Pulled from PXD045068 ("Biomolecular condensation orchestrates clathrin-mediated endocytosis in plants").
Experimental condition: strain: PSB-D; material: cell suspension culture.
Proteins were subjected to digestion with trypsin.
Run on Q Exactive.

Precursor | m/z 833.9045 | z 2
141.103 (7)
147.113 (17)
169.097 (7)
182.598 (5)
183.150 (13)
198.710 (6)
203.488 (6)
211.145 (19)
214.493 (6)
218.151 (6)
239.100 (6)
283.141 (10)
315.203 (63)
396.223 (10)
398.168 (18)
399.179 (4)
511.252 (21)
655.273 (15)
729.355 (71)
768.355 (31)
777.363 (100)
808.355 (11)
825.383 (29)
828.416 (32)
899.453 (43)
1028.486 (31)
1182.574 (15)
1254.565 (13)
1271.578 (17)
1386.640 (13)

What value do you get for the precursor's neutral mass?
1665.794 Da, where the mass equals 2 times (m/z − 1.00728).

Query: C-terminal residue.
K, that is, lysine.

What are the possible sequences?
LPANDQEAVGNNEPAK (0.99)

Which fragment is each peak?
147.11 is y1; 218.15 is y2; 315.20 is y3; 729.36 is y7; 828.42 is y8; 899.45 is y9; 1028.49 is y10; 1271.58 is y12; 777.36 is y15 2+; 211.15 is b2; 396.22 is b4; 511.25 is b5; 768.36 is b7; 1254.57 is y12-NH3; 183.15 is a2; 825.38 is prec-NH3 2+; 141.10 is int(PA-CO); 169.10 is int(PA); 283.14 is int(PAN); 398.17 is int(PAND)